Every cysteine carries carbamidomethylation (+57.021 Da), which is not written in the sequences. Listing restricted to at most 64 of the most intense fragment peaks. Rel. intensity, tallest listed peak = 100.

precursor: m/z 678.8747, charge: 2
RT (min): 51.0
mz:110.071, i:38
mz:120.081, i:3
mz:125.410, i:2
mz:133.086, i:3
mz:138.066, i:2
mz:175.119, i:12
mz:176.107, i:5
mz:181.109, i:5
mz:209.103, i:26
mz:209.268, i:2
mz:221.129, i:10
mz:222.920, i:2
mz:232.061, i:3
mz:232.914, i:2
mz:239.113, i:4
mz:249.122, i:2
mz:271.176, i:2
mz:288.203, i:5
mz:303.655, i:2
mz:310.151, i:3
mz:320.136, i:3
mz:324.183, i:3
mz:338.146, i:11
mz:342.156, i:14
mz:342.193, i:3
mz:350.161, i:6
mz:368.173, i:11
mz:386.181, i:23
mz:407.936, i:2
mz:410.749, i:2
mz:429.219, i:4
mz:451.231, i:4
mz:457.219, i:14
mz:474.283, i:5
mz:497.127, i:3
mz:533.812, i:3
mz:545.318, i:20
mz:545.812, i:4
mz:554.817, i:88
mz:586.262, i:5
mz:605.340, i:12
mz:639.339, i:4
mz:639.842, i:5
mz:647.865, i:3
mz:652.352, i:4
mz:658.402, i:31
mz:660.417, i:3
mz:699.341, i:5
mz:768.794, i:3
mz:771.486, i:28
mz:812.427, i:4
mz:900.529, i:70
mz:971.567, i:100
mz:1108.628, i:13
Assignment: FTHAEIIAWIR (0.99)
Elemental formula: C65H97N17O15
Calculated monoisotopic mass: 1355.7350 Da
Explained intensity: 87%
Taxon: Homo sapiens
What each peak is:
mz:110.071, i:38, annotation:H immonium
mz:120.081, i:3, annotation:F immonium
mz:125.410, i:2, annotation:unassigned
mz:133.086, i:3, annotation:unassigned
mz:138.066, i:2, annotation:unassigned
mz:175.119, i:12, annotation:y1
mz:176.107, i:5, annotation:unassigned
mz:181.109, i:5, annotation:int HA-CO
mz:209.103, i:26, annotation:int HA
mz:209.268, i:2, annotation:unassigned
mz:221.129, i:10, annotation:a2
mz:222.920, i:2, annotation:unassigned
mz:232.061, i:3, annotation:unassigned
mz:232.914, i:2, annotation:unassigned
mz:239.113, i:4, annotation:int TH
mz:249.122, i:2, annotation:b2
mz:271.176, i:2, annotation:y2-NH3
mz:288.203, i:5, annotation:y2
mz:303.655, i:2, annotation:unassigned
mz:310.151, i:3, annotation:int THA
mz:320.136, i:3, annotation:int HAE-H2O
mz:324.183, i:3, annotation:unassigned
mz:338.146, i:11, annotation:int HAE
mz:342.156, i:14, annotation:unassigned
mz:342.193, i:3, annotation:unassigned
mz:350.161, i:6, annotation:unassigned
mz:368.173, i:11, annotation:b3-H2O
mz:386.181, i:23, annotation:b3
mz:407.936, i:2, annotation:unassigned
mz:410.749, i:2, annotation:unassigned
mz:429.219, i:4, annotation:unassigned
mz:451.231, i:4, annotation:int HAEI
mz:457.219, i:14, annotation:b4
mz:474.283, i:5, annotation:y3
mz:497.127, i:3, annotation:unassigned
mz:533.812, i:3, annotation:unassigned
mz:545.318, i:20, annotation:y4
mz:545.812, i:4, annotation:y9-H2O^2
mz:554.817, i:88, annotation:y9^2
mz:586.262, i:5, annotation:b5
mz:605.340, i:12, annotation:y10^2
mz:639.339, i:4, annotation:unassigned
mz:639.842, i:5, annotation:unassigned
mz:647.865, i:3, annotation:unassigned
mz:652.352, i:4, annotation:unassigned
mz:658.402, i:31, annotation:y5
mz:660.417, i:3, annotation:unassigned
mz:699.341, i:5, annotation:b6
mz:768.794, i:3, annotation:unassigned
mz:771.486, i:28, annotation:y6
mz:812.427, i:4, annotation:b7
mz:900.529, i:70, annotation:y7
mz:971.567, i:100, annotation:y8
mz:1108.628, i:13, annotation:y9

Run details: Sample source (organism): Homo sapiens. The peptides result from digestion with trypsin. Dissociation method: HCD.